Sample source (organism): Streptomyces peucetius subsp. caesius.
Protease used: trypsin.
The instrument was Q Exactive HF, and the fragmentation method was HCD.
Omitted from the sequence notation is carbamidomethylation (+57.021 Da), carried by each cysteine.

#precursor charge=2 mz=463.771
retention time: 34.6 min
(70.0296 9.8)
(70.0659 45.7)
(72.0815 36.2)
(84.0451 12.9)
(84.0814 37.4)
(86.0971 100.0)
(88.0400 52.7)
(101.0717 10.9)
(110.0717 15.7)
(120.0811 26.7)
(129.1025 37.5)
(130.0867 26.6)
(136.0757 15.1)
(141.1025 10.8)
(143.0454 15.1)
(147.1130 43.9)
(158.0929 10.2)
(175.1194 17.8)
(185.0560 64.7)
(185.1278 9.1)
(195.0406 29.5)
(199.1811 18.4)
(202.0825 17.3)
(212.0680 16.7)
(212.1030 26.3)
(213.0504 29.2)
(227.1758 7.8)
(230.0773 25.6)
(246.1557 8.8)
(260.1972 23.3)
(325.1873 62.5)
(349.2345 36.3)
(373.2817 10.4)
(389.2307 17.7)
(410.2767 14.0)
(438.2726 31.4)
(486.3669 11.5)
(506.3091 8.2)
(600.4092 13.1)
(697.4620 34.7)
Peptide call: DNPNLIIK
Confidence in the match: confident
Monoisotopic mass: 925.5233 Da | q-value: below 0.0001 | Source protein: Large ribosomal subunit protein uL10 (rplJ, A0ABY6I9W9) | Position in protein: 99-106 | Organism: Streptomyces peucetius | Neutral mass: 925.527 Da | Order taken from the database: D1-N2
Peak labels:
Imm-L/I 86.10
internal PNL 325.19
a1+ 88.04
Imm-P 70.07
y1+ 147.11
y1-H2O+ 129.10
Imm-K-NH3 84.08
y6++ 349.23
y6+ 697.46
internal PNLI 438.27
b2-NH3+ 213.05
y1-NH3+ 130.09
internal NP 212.10
b2+ 230.08
y2+ 260.20
internal LI-CO 199.18
a2+ 202.08
b2-H2O+ 212.07
y5+ 600.41
y4+ 486.37
y3+ 373.28
internal LI 227.18